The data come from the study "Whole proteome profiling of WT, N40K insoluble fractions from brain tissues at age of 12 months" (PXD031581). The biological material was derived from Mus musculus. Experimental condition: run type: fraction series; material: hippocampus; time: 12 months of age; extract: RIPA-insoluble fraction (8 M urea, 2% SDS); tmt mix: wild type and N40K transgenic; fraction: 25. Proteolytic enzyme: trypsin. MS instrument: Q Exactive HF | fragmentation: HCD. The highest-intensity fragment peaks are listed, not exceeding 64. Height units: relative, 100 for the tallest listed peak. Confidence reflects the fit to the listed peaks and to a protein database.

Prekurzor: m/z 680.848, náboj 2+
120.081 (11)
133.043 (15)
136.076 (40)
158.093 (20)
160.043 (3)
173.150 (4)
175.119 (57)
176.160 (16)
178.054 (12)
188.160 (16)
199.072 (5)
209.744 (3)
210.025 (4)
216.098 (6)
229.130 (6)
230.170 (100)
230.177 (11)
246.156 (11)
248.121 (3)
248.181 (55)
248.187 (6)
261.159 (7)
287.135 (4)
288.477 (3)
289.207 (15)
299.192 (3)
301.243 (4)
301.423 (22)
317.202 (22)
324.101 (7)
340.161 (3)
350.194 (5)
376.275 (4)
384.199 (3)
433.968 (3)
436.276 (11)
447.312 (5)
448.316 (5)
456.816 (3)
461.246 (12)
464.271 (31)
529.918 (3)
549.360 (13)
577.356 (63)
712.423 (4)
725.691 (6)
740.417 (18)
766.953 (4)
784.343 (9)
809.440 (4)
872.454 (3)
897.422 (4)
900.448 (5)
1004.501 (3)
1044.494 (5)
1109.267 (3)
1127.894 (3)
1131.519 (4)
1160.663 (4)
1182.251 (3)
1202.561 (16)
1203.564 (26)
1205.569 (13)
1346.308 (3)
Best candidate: (tmt)-SFLYC(cam)SQAR (99%)
Calculated mass: 1359.6808 Da
Matched intensity: 63%
Cleavages seen: 7 of 8
Precursor neutral mass: 1359.681 Da
Residues whose order the peaks leave open: S6-Q7
Ions assigned:
120.081 (11) <immonium F>
133.043 (15) <immonium C(cam)>
136.076 (40) <immonium Y>
158.093 (20) <y1-NH3>
160.043 (3) <none>
173.150 (4) <none>
175.119 (57) <y1>
176.160 (16) <none>
178.054 (12) <none>
188.160 (16) <none>
199.072 (5) <none>
209.744 (3) <none>
210.025 (4) <none>
216.098 (6) <internal SQ>
229.130 (6) <y2-NH3>
230.170 (100) <whole tag>
230.177 (11) <none>
246.156 (11) <y2>
248.121 (3) <none>
248.181 (55) <none>
248.187 (6) <none>
261.159 (7) <internal FL>
287.135 (4) <internal SQA>
288.477 (3) <none>
289.207 (15) <a1>
299.192 (3) <none>
301.243 (4) <none>
301.423 (22) <none>
317.202 (22) <b1>
324.101 (7) <internal YC(cam)>
340.161 (3) <none>
350.194 (5) <none>
376.275 (4) <none>
384.199 (3) <none>
433.968 (3) <none>
436.276 (11) <a2>
447.312 (5) <none>
448.316 (5) <none>
456.816 (3) <none>
461.246 (12) <y4>
464.271 (31) <b2>
529.918 (3) <none>
549.360 (13) <a3>
577.356 (63) <b3>
712.423 (4) <a4>
725.691 (6) <none>
740.417 (18) <b4>
766.953 (4) <none>
784.343 (9) <y6>
809.440 (4) <none>
872.454 (3) <a5>
897.422 (4) <y7>
900.448 (5) <b5>
1004.501 (3) <none>
1044.494 (5) <y8>
1109.267 (3) <none>
1127.894 (3) <none>
1131.519 (4) <none>
1160.663 (4) <none>
1182.251 (3) <none>
1202.561 (16) <none>
1203.564 (26) <none>
1205.569 (13) <none>
1346.308 (3) <none>